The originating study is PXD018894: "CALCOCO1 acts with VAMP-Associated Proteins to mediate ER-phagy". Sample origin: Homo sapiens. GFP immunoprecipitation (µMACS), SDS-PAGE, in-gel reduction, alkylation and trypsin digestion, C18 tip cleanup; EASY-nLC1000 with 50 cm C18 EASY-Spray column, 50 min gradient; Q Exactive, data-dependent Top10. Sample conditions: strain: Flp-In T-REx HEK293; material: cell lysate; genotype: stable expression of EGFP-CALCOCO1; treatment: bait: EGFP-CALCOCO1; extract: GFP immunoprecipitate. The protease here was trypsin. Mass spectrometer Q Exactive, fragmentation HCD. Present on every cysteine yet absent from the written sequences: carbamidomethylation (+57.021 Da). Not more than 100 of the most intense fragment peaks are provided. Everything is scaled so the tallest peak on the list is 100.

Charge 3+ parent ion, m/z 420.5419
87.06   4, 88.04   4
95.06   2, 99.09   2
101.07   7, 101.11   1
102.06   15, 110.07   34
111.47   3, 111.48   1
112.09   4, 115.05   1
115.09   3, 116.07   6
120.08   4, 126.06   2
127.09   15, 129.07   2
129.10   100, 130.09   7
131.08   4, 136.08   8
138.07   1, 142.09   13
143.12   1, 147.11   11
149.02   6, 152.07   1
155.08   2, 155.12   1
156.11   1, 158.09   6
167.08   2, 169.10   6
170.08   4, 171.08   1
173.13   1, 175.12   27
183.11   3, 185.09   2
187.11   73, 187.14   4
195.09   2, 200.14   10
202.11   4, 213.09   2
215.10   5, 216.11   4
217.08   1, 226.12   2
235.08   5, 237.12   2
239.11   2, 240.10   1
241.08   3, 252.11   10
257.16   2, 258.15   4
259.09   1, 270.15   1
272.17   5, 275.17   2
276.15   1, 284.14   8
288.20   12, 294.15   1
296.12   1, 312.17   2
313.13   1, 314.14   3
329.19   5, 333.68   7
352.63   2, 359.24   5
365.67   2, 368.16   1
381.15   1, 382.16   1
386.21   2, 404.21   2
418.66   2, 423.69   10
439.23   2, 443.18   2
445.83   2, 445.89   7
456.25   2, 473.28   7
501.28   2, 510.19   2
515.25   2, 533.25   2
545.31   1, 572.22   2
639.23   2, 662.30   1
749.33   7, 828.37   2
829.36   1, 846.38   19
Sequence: DVAKPSEEEQK 99%
Modifications: none
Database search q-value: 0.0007
Source protein: Pre-mRNA-processing factor 17 (CDC40, O60508)
Position in protein: 204-214
Precursor neutral mass: 1258.604 Da
Peak annotations: a1 88.04, immonium Q 101.07, immonium K 101.11, immonium E 102.06, y1-H2O 129.10, y1-NH3 130.09, y1 147.11, a2 187.11, b2 215.10, y2-H2O 257.16, a3 258.15, y2 275.17, internal PSE-H2O 296.12, internal PSE 314.14, y3-H2O 386.21, y3 404.21, y7²⁺ 423.69, internal PSEE 443.18, y4-H2O 515.25, y4 533.25, internal PSEEE 572.22, y5 662.30, y6 749.33, y7-H2O 828.37, y7-NH3 829.36, y7 846.38